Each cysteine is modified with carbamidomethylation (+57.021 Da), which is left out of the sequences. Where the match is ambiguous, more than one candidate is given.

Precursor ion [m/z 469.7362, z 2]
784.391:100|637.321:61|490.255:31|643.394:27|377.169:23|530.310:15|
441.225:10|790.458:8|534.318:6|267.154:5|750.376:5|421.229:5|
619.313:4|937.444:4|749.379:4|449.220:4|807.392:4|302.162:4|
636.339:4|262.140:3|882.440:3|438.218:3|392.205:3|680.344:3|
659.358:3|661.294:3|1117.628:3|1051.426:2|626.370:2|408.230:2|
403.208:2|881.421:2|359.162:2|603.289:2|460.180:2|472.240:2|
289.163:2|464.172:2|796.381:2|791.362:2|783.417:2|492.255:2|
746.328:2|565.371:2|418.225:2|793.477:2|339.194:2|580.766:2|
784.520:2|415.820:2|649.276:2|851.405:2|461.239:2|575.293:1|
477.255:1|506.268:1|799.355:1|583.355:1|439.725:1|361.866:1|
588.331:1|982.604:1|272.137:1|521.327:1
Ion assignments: 262.140 = y2, 377.169 = y3, 408.230 = int(FFL), 441.225 = y7++, 449.220 = b4, 472.240 = y4-H2O, 490.255 = y4, 619.313 = y5-H2O, 637.321 = y5, 784.391 = y6
Peptide matches: {"GPFFLN[Deamidated]DK": "99%"}
Matched intensity: 58%; Backbone bonds with an ion: 6 of 7; Stretches of unproven order: D7-K8

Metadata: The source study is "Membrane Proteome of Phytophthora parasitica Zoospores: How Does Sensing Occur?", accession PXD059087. Sample origin: Phytophthora nicotianae. Sample conditions: material: zoospore flagella membrane fraction; time: zoospore stage; medium: V8 liquid medium, then 2% water agar for 7 days, zoospores released in water; extract: membrane-enriched (Mem-PER), SDS-PAGE gel band in-gel tryptic digest. Proteins were proteolysed with trypsin. The instrument used was timsTOF Pro.